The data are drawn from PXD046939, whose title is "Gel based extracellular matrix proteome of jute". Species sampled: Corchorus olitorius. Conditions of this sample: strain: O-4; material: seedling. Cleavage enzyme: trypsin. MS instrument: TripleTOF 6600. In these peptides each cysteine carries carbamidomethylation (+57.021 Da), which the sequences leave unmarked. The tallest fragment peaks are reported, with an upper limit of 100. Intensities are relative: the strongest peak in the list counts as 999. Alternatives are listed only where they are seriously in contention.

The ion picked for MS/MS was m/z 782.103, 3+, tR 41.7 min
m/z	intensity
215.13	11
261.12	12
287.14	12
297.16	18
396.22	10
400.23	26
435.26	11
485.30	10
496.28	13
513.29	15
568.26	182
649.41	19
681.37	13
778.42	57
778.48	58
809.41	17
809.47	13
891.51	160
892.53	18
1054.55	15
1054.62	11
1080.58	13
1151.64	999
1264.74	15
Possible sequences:
1. LTGQIPAQVGDLPYLETLLFR (very strong)
Modifications: none | Theoretical neutral mass: 2343.2838 Da | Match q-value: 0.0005 | Species: Corchorus olitorius | Order not fixed by the main ion series: L1-T2, G3-Q4, P6-A7, V9-D11, T17-L18, L19-R21
Matched peaks:
- 215.13: b2
- 261.12: int. PY
- 287.14: int. TGQ
- 297.16: int. PAQ
- 396.22: int. GQIP
- 400.23: b4
- 435.26: y3
- 496.28: b5-17
- 513.29: b5
- 649.41: y5
- 681.37: b7
- 778.42: y6
- 809.47: b8
- 891.51: y7
- 1054.62: y8
- 1080.58: b11
- 1151.64: y9
- 1264.74: y10